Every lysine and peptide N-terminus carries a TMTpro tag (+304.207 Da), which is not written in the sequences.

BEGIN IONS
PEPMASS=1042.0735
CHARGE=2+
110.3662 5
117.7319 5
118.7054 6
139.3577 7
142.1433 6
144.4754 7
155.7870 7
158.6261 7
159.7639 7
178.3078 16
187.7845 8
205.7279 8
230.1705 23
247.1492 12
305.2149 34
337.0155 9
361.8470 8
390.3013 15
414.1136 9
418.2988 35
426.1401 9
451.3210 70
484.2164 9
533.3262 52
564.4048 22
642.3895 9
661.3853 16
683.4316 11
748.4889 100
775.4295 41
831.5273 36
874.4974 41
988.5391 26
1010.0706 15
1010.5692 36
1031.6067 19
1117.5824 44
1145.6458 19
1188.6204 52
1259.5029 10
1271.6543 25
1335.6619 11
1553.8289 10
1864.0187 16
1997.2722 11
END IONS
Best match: LDQNVNEAM(ox)PSLK, confident
PTMs: oxidation on M9
Theoretical neutral mass: 2082.1276 Da
Mass error: +2.3 ppm
Bond coverage: 11 of 12
Peak assignments:
305.2149	whole tag
390.3013	a1
418.2988	b1
451.3210	y1
533.3262	b2
564.4048	y2
661.3853	b3
748.4889	y4
775.4295	b4
831.5273	y5-CH4SO
874.4974	b5
988.5391	b6
1010.0706	parent-CH4SO++
1031.6067	y7-CH4SO
1117.5824	b7
1145.6458	y8-CH4SO
1188.6204	b8
1271.6543	b9-CH4SO
1335.6619	b9

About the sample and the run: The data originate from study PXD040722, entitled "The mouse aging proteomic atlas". Sample from Mus musculus. Digestion protease: trypsin. Acquired on Orbitrap Fusion Lumos.